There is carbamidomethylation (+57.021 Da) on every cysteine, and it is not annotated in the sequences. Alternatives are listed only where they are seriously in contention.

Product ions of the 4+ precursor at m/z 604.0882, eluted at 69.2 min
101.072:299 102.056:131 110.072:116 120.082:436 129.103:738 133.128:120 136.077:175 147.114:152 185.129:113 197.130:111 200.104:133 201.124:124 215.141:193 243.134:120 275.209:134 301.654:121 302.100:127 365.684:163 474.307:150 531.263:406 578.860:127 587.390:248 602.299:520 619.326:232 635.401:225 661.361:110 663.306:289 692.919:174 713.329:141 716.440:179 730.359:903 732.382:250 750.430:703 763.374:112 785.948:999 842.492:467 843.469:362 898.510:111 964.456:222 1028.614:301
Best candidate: KAMEAAQLADDLKAQLELAQKK, 99%
Modified residues: none
Molecular formula: C104H181N29O34S
Intensity explained: 74%
Bond coverage: 14 of 21
Organism: Homo sapiens
Precursor neutral mass: 2412.324 Da
Order not fixed by the main ion series: K1-A5, A14-L16, A19-Q20
Assigned peaks: imm(Q) (101.072) | imm(E) (102.056) | y1-18 (129.103) | y1 (147.114) | int(LA) (185.129) | int(AQ) (200.104) | int(LE-28) (215.141) | int(LE) (243.134) | y2 (275.209) | b6^2+ (301.654) | int(ADD) (302.100) | b7^2+ (365.684) | y4 (474.307) | b5 (531.263) | y10^2+ (578.860) | y5 (587.390) | b6 (602.299) | y11^2+ (635.401) | y12^2+ (692.919) | b7-17 (713.329) | y6 (716.440) | b7 (730.359) | y13^2+ (750.430) | y14^2+ (785.948) | y15^2+ (842.492) | y9 (1028.614)

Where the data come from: Source species: Homo sapiens. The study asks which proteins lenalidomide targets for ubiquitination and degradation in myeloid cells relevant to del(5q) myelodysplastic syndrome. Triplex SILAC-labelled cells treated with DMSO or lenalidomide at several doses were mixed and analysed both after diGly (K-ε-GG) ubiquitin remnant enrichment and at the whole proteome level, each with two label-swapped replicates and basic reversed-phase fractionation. Experimental condition: extract: whole proteome; method: triplex SILAC (light/medium/heavy), basic reversed-phase fractionation, Q Exactive; silac mix: light DMSO, medium lenalidomide 1 uM, heavy lenalidomide 10 uM; fraction: 15. The peptides result from digestion with trypsin. For these spectra the fragmentation method was HCD.